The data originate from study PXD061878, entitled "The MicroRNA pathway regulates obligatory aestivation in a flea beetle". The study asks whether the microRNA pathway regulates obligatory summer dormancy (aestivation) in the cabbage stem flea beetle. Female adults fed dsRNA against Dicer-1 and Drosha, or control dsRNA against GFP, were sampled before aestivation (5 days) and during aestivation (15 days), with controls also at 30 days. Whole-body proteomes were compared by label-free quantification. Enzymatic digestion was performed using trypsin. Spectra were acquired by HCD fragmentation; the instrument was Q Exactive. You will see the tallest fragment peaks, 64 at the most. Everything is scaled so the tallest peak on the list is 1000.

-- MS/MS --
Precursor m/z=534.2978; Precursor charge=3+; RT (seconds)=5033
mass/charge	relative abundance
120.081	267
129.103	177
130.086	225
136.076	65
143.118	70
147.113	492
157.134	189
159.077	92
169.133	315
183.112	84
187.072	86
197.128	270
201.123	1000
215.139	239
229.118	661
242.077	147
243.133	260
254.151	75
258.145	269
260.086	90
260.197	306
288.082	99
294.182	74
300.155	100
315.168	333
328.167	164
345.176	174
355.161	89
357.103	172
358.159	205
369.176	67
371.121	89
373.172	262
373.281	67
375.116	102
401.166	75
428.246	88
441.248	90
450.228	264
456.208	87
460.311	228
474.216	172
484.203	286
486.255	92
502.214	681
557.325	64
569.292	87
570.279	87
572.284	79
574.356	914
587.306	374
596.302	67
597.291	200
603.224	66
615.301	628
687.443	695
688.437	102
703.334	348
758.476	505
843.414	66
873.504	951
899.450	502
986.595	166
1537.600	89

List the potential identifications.
LEDSGILDALNSLIK (0.99)

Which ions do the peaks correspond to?
129.103 (y1-H2O) | 130.086 (y1-NH3) | 147.113 (y1) | 159.077 (internal-DA-CO) | 183.112 (internal-SL-H2O) | 187.072 (internal-DA) | 201.123 (internal-SL) | 215.139 (a2) | 229.118 (internal-LD) | 242.077 (internal-DSG-H2O) | 243.133 (b2) | 258.145 (internal-SGI) | 260.086 (internal-DSG) | 260.197 (y2) | 300.155 (internal-LDA) | 315.168 (internal-LNS) | 358.159 (b3) | 373.172 (internal-DSGI) | 373.281 (y3) | 428.246 (y8-H2O(2+)) | 460.311 (y4) | 484.203 (b5-H2O) | 502.214 (b5) | 557.325 (y5-NH3) | 574.356 (y5) | 587.306 (a6) | 597.291 (b6-H2O) | 615.301 (b6) | 687.443 (y6) | 758.476 (y7) | 843.414 (b8) | 873.504 (y8) | 986.595 (y9)

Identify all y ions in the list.
y1, y2, y3, y4, y5, y6, y7, y8 and y9.

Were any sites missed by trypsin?
Missed cleavages: none.